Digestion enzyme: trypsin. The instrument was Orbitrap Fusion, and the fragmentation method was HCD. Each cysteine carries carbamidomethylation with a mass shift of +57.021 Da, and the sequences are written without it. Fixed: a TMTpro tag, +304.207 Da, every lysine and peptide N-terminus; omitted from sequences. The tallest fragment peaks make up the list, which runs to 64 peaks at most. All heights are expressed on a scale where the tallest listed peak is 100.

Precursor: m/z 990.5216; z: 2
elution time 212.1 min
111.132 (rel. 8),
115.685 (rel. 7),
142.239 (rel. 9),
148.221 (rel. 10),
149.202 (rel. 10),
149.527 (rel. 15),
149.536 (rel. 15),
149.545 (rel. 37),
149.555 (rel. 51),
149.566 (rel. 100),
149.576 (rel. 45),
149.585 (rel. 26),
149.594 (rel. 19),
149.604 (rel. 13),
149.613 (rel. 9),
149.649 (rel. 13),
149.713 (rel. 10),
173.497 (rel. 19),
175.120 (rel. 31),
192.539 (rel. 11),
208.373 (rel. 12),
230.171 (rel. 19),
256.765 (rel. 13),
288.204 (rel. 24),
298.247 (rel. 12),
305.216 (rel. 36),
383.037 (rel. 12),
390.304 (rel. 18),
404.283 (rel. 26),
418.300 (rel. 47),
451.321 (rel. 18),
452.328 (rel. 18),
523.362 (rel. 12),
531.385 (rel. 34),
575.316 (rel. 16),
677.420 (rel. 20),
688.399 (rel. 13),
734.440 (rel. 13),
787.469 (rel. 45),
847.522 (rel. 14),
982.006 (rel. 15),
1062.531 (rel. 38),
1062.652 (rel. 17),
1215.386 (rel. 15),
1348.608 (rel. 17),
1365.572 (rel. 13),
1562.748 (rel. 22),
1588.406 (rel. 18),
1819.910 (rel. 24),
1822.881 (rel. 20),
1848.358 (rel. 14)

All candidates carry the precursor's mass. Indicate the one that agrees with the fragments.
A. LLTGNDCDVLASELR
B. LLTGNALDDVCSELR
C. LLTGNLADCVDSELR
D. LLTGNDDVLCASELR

(A)

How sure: 0.99
Labelled peaks:
y1	175.120
y2	288.204
cleaved tag	305.216
a1	390.304
b1	418.300
b2	531.385
y5	575.316
y6	688.399
y7	787.469
precursor-NH3^2	982.006
y9	1062.531
y12	1348.608
y14	1562.748